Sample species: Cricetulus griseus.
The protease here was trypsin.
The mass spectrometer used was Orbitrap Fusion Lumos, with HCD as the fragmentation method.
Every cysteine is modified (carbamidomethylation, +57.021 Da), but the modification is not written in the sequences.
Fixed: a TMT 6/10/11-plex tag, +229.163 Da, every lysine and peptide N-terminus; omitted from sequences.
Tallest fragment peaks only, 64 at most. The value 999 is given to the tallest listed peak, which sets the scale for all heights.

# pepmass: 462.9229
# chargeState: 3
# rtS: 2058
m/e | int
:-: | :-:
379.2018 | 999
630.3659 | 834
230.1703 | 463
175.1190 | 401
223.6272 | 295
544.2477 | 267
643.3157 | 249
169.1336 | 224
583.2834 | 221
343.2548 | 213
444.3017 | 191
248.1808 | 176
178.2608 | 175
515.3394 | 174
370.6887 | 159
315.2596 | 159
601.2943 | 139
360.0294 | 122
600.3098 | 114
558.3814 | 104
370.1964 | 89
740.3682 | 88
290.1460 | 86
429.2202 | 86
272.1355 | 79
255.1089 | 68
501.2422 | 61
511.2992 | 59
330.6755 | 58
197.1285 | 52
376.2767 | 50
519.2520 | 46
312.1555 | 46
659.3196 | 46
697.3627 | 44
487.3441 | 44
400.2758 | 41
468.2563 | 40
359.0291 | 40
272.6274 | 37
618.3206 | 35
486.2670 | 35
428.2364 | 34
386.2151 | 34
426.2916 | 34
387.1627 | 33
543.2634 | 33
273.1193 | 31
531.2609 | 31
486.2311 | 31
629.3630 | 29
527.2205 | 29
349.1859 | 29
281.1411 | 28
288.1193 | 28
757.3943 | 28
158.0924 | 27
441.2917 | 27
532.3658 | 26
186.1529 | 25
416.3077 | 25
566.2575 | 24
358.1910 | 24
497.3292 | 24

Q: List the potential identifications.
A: LTADPVDRDR, 0.99

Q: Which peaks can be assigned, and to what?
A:
175.1190	y1
290.1460	y2
223.6272	y3^2+
281.1411	y4^2+
330.6755	y5^2+
757.3943	y6
379.2018	y6^2+
343.2548	b1
444.3017	b2
515.3394	b3
630.3659	b4
158.0924	y1-NH3
272.1355	y2-H2O
273.1193	y2-NH3
428.2364	y3-H2O
429.2202	y3-NH3
543.2634	y4-H2O
544.2477	y4-NH3
272.6274	y4-NH3^2+
643.3157	y5-NH3
740.3682	y6-NH3
370.1964	y6-H2O^2+
370.6887	y6-NH3^2+
426.2916	b2-H2O
497.3292	b3-H2O
315.2596	a1
416.3077	a2
487.3441	a3
169.1336	int PV-CO
197.1285	int PV
288.1193	int TAD
312.1555	int DPV
387.1627	int DRD
468.2563	int PVDR
486.2311	int VDRD
583.2834	int PVDRD
230.1703	intact tag

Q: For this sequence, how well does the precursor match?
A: The theoretical m/z is 462.9228, which gives an error of +0.2 ppm.

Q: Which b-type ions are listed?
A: b1, b2, b3 and b4.